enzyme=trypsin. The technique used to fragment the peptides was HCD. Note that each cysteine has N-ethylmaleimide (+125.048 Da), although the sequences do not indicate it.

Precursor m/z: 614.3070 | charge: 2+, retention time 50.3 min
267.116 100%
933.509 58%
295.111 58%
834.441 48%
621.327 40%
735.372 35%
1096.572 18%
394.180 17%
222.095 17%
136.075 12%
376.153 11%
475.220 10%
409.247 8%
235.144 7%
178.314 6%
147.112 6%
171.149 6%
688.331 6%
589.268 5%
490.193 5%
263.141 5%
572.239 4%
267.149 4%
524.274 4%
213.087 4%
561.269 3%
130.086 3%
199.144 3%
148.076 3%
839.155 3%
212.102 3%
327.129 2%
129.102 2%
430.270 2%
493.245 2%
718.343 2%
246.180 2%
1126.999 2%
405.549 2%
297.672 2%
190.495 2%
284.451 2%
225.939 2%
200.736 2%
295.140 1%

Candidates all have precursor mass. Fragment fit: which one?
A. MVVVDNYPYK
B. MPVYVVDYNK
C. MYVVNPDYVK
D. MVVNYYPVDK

C
Counting the matched b and y ions gives 2 for A, 2 for B, 12 for C and 3 for D.

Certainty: 0.99
Peak annotations: 147.11 -> y1 +K, 246.18 -> y2 +V, 409.25 -> y3 +Y, 524.27 -> y4 +D, 621.33 -> y5 +P, 735.37 -> y6 +N, 834.44 -> y7 +V, 933.51 -> y8 +V, 1096.57 -> y9 +Y, 295.11 -> b2 +MY, 394.18 -> b3 +V, 493.25 -> b4 +V, 129.10 -> y1-H2O, 130.09 -> y1-NH3, 718.34 -> y6-NH3, 267.12 -> a2, 171.15 -> VV-CO internal, 199.14 -> VV internal, 212.10 -> NP internal, 213.09 -> PD internal, 235.14 -> YV-CO internal, 263.14 -> YV internal, 327.13 -> NPD internal, 376.15 -> PDY internal, 475.22 -> PDYV internal, 490.19 -> NPDY internal, 136.08 -> imm(Y)